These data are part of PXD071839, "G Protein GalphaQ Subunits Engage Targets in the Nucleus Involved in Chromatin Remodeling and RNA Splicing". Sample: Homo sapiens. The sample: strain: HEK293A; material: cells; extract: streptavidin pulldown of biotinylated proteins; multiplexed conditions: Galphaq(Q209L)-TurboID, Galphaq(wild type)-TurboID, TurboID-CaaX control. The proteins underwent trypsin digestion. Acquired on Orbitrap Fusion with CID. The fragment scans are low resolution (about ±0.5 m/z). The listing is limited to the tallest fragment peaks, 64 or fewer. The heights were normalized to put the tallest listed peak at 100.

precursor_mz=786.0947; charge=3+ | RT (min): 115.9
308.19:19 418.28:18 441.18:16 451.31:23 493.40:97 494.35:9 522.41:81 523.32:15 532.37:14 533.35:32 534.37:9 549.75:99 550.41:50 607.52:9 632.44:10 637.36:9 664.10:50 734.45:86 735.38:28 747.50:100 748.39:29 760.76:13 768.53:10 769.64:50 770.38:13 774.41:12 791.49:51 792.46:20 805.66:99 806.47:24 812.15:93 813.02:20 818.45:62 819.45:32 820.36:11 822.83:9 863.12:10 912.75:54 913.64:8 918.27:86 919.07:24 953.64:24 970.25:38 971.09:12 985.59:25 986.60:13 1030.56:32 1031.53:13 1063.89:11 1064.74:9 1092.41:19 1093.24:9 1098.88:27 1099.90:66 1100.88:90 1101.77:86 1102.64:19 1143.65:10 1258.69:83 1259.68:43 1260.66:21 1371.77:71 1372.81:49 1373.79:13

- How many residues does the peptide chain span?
  16 amino acid residues.

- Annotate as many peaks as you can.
  - 418.28: b1
- 451.31: y1
- 493.40: y6++
- 522.41: y2
- 523.32: y2 isotope
- 533.35: b2
- 534.37: b2 isotope
- 607.52: y8++
- 632.44: b3
- 637.36: y3
- 664.10: y9++
- 734.45: y4
- 735.38: y4 isotope
- 747.50: b4
- 748.39: b4 isotope
- 770.38: y11++
- 774.41: y5-NH3 or b11-H2O++
- 791.49: y5
- 792.46: y5 isotope
- 805.66: y12++
- 812.15: b12++
- 818.45: b5
- 819.45: b5 isotope
- 863.12: y13++
- 912.75: y14++
- 918.27: b14++
- 953.64: b15++
- 970.25: y15++
- 985.59: y6
- 986.60: y6 isotope
- 1030.56: b7
- 1031.53: b7 isotope
- 1143.65: b8
- 1258.69: b9
- 1259.68: b9 isotope
- 1371.77: b10
- 1372.81: b10 isotope

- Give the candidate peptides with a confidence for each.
  1. [TMTpro]-IDVDAPDIDIH[Carbamidomethyl]GPDAK[TMTpro], 90%

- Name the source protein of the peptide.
  Neuroblast differentiation-associated protein AHNAK (AHNAK, Q09666), residues 3260 to 3275.

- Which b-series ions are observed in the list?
  b1, b2, b3, b4, b5, b7, b8, b9, b10, b12, b14 and b15.

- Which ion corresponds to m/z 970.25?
  Ion y15++ is the peak at m/z 970.25: the last 15 residues (DVDAPDIDIHGPDAK), charge 2+.